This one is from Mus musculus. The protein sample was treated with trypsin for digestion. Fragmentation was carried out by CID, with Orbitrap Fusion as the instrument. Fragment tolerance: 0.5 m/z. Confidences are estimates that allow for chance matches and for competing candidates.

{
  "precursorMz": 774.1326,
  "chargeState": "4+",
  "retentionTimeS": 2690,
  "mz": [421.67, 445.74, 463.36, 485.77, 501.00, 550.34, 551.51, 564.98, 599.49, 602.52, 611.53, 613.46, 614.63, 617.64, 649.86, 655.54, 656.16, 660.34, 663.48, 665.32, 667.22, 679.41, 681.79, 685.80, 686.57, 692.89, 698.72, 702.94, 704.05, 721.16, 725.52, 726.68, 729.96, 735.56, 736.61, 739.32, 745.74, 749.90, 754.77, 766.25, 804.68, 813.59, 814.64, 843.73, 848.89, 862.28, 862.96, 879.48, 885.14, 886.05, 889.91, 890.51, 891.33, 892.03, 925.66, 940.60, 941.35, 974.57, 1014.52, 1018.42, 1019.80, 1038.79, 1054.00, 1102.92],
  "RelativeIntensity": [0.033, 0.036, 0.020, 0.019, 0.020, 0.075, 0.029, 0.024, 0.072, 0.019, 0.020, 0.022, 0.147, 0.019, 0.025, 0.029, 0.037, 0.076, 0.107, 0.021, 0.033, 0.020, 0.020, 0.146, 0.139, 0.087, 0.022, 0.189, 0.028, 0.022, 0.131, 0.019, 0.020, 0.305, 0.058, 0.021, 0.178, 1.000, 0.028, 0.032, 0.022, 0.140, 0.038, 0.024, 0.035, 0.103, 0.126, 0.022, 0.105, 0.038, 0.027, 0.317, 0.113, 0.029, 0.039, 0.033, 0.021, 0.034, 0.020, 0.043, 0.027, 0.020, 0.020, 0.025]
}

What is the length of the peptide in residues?
A total of 21 residues.

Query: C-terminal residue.
That is lysine (K).

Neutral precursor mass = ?
Subtract 1.00728 from the m/z and multiply the result by 4: 3092.501 Da.

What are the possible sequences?
[TMT6plex]-GK[TMT6plex]ES[Phospho]QEQPVSDSHQQPNESSK[TMT6plex] (prob. 0.98)

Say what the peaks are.
463.36 y2; 614.63 b7-H3PO4++; 663.48 b7++; 679.41 y4; 685.80 y10++; 692.89 b14+++; 702.94 b15-H3PO4+++ or b8-H2O++; 735.56 b15+++; 749.90 precursor-H3PO4++++; 813.59 b11-H3PO4++; 862.28 b11++; 885.14 y14++; 890.51 y6; 891.33 y6 isotope; 925.66 b13-H3PO4++; 974.57 b13++; 1018.42 y7

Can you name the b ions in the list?
b7, b11, b13, b14 and b15.

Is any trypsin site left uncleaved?
1 skipped, after K2.

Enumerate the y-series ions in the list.
y2, y4, y6, y7, y10 and y14.